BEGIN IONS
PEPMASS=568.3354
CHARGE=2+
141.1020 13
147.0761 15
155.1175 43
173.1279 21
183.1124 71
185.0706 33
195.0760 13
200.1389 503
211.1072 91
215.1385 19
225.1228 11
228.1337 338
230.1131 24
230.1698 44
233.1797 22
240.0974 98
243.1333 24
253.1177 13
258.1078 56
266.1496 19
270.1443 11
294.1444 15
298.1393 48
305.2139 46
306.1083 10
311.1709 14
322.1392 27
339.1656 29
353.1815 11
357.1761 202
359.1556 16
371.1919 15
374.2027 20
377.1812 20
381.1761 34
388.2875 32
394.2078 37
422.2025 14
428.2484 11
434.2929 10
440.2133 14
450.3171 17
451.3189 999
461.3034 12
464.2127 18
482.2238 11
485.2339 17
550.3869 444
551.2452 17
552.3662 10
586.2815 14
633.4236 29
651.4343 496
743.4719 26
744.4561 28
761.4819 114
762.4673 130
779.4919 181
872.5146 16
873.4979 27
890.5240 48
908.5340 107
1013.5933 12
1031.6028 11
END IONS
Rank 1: NLEQTVK(+304.21) (prob. 98%)
Theoretical neutral mass: 1134.6569 Da
Intensity explained: 83%
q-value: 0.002
Observed mass: 1134.656 Da
Ion assignments: 200.1389 = a2, 211.1072 = b2-17, 215.1385 = int LE-28, 225.1228 = int LE-18, 228.1337 = b2, 230.1131 = int QT, 240.0974 = int EQ-18, 243.1333 = int LE, 258.1078 = int EQ, 305.2139 = tag ion, 339.1656 = b3-18, 353.1815 = int LEQ-18, 357.1761 = b3, 359.1556 = int EQT, 371.1919 = int LEQ, 434.2929 = y1-17, 451.3189 = y1, 485.2339 = b4, 550.3869 = y2, 586.2815 = b5, 633.4236 = y3-18, 651.4343 = y3, 761.4819 = y4-18, 762.4673 = y4-17, 779.4919 = y4, 890.5240 = y5-18, 908.5340 = y5

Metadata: Species: Mus musculus. Experimental condition: strain: C57BL/6J; genotype: wild type; mixed in run: ages 6, 15, 24 and 30 months. The proteins were cleaved with trypsin. Recorded on Orbitrap Fusion Lumos.